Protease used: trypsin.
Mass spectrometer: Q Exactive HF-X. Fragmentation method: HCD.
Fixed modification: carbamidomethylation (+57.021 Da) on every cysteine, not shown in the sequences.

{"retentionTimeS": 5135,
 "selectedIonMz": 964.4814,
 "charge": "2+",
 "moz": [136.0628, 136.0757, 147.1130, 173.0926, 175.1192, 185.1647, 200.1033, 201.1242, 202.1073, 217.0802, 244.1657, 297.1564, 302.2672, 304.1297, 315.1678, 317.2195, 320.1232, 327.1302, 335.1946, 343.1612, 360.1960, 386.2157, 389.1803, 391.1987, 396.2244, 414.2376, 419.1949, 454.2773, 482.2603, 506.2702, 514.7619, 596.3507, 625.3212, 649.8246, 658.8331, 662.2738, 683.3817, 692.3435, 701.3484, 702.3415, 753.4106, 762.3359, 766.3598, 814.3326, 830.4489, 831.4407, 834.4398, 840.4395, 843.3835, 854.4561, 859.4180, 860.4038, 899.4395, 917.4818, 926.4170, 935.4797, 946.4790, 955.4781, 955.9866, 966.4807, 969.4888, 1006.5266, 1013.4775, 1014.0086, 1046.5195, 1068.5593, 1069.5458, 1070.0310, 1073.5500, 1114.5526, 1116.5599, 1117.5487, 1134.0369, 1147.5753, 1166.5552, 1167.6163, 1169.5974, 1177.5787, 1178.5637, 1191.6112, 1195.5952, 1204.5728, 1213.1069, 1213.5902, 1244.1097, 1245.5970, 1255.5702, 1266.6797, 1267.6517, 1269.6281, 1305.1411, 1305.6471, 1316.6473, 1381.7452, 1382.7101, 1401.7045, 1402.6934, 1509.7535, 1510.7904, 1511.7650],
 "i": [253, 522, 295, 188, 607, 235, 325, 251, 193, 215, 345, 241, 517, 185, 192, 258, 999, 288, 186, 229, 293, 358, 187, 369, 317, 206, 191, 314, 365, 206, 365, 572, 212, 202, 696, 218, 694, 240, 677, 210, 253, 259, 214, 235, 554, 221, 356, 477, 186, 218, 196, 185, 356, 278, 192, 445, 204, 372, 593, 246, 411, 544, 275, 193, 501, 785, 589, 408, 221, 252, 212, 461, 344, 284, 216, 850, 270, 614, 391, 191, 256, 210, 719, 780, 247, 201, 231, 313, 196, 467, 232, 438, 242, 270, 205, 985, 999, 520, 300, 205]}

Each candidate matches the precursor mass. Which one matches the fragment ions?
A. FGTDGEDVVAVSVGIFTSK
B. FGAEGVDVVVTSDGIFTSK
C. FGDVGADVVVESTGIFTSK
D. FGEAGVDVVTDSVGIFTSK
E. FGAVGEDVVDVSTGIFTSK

Option C, FGDVGADVVVESTGIFTSK. Ion types: b and y; matched: 3 for A, 4 for B, 15 for C, 3 for D and 5 for E.

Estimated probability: 90%
Assigned peaks:
  147.1130 y(1) +K
  335.1946 y(3) +TS
  482.2603 y(4) +F
  753.4106 y(7) +TGI
  840.4395 y(8) +S
  969.4888 y(9) +E
  1068.5593 y(10) +V
  1167.6163 y(11) +V
  1266.6797 y(12) +V
  1381.7452 y(13) +D
  1509.7535 y(15) +GA
  320.1232 b(3) +FGD
  419.1949 b(4) +V
  662.2738 b(7) +GAD
  860.4038 b(9) +VV
  391.1987 a(4)
  955.4781 precursor-H2O 2+
  955.9866 precursor-NH3 2+
  343.1612 DVGA internal